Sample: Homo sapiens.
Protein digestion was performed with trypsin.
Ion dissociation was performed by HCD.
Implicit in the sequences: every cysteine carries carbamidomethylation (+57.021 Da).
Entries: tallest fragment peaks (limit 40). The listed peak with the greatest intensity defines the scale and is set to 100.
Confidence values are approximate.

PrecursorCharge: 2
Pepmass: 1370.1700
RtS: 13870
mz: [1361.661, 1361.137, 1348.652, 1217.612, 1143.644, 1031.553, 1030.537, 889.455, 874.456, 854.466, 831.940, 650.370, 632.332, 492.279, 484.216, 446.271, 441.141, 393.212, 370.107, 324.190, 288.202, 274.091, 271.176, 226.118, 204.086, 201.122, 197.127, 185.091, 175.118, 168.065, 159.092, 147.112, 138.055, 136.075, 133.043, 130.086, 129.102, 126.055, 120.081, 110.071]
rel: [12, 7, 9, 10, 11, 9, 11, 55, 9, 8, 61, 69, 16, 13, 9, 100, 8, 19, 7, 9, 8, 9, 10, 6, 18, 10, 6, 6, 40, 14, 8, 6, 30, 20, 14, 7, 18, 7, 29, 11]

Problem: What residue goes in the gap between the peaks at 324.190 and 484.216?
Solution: Taking the difference yields 160.026, in agreement with cysteine (C) with carbamidomethylation, residue mass 160.031.

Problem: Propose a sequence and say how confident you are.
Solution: (pyro)-QVICVYTDDFTDRLGVLEADSAIR 99%

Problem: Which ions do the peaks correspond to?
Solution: 120.081 [imm(F)] | 133.043 [imm(C(cam))] | 136.075 [imm(Y)] | 175.118 [y1] | 271.176 [y2-NH3] | 288.202 [y2] | 324.190 [b3] | 446.271 [y4] | 484.216 [b4] | 632.332 [y6] | 650.370 [y12++] | 831.940 [y15++] | 874.456 [y8] | 889.455 [y16++] | 1030.537 [y10] | 1143.644 [y11] | 1361.661 [p-NH3++]

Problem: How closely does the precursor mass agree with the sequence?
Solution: Error +1.2 ppm vs. calculated m/z 1370.1683.

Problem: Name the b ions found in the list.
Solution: b3 and b4.

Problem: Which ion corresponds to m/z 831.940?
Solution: The signal at m/z 831.940 is annotated y15++: the last 15 residues (FTDRLGVLEADSAIR), charge 2+.

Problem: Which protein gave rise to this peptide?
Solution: UPF0696 protein C11orf68 (C11orf68, Q9H3H3), residues 211 to 234.